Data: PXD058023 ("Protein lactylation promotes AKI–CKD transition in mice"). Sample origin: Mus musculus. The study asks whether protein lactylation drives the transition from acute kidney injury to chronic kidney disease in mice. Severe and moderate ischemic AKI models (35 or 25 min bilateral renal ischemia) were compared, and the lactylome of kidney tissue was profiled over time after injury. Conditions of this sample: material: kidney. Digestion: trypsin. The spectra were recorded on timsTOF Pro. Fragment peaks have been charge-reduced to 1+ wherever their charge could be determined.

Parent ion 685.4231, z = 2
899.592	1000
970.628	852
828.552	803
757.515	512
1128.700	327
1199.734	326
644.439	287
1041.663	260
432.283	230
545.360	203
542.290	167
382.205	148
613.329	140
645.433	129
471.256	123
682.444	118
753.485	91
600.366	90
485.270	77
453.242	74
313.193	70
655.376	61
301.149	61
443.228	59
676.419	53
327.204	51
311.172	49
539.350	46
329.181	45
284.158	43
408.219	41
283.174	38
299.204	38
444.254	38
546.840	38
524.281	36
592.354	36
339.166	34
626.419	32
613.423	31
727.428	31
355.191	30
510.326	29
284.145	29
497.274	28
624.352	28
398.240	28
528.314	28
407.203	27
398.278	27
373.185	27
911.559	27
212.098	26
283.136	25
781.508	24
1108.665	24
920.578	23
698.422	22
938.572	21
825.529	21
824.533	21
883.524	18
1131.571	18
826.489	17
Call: AVASAAAALVLK(hib)AK
Assignment confidence: 85%
Not ruled out: none
Modified residues: hydroxyisobutyrylation on K12 | Chemical formula: C62H112N16O18 | Theoretical neutral mass: 1368.8341 Da | Precursor mass error: -1.8 ppm | Share of listed intensity explained: 79% | Bonds covered: 10 of 13 | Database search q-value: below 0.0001 | Protein match: Talin-1 (Tln1, P26039) | Residues: 674-687 | Neutral mass: 1368.832 Da
Fragment annotation:
899.592	y8
970.628	y9
828.552	y7
757.515	y6
1128.700	y11
1199.734	y12
644.439	y5
1041.663	y10
432.283	y3
545.360	y4
542.290	b7
382.205	b5-18
613.329	b8
471.256	b6
600.366	y12^2
453.242	b6-18
301.149	ASAA internal
676.419	precursor-18^2
327.204	AAAL internal
311.172	b4-18
329.181	b4
524.281	b7-18
938.572	b11